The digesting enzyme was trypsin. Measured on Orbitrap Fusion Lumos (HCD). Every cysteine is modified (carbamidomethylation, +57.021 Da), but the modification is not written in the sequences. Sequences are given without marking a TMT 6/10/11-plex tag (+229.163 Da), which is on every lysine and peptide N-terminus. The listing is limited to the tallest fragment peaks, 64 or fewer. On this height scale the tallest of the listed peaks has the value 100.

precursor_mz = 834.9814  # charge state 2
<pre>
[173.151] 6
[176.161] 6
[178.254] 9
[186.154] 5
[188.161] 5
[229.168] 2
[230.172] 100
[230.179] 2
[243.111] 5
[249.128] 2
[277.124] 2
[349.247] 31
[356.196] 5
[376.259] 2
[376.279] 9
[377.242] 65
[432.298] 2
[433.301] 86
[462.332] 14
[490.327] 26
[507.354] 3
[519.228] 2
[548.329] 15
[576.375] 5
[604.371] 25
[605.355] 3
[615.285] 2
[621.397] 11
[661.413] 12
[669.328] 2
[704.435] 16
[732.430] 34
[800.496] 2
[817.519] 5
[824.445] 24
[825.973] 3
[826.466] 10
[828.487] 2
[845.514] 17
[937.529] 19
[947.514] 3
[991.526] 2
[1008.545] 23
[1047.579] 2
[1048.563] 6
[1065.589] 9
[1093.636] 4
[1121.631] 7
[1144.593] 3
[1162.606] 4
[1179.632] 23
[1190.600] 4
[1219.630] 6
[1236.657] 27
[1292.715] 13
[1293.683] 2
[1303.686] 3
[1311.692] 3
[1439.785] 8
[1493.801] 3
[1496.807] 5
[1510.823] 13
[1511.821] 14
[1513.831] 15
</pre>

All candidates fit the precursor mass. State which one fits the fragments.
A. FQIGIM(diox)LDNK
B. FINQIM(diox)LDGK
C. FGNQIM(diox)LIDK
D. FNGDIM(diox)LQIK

Option B. Matched fragment ions of the b and y series: 7 for A, 18 for B, 5 for C and 5 for D.

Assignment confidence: 90%
Ions assigned: 376.279: y1+ | 433.301: y2+ | 548.329: y3+ | 661.413: y4+ | 824.445: y5+ | 937.529: y6+ | 1065.589: y7+ | 1179.632: y8+ | 1292.715: y9+ | 377.242: b1+ | 490.327: b2+ | 604.371: b3+ | 732.430: b4+ | 845.514: b5+ | 1008.545: b6+ | 1121.631: b7+ | 1236.657: b8+ | 1293.683: b9+ | 1047.579: y7-H2O+ | 1048.563: y7-NH3+ | 1162.606: y8-NH3+ | 828.487: b5-NH3+ | 991.526: b6-NH3+ | 1219.630: b8-NH3+ | 349.247: a1+ | 462.332: a2+ | 576.375: a3+ | 704.435: a4+ | 817.519: a5+ | 1093.636: a7+ | 825.973: prec-H2O++ | 826.466: prec-NH3++ | 243.111: int NQ | 249.128: int IM(diox)-CO | 277.124: int IM(diox) | 356.196: int INQ | 519.228: int NQIM(diox) | 230.172: whole tag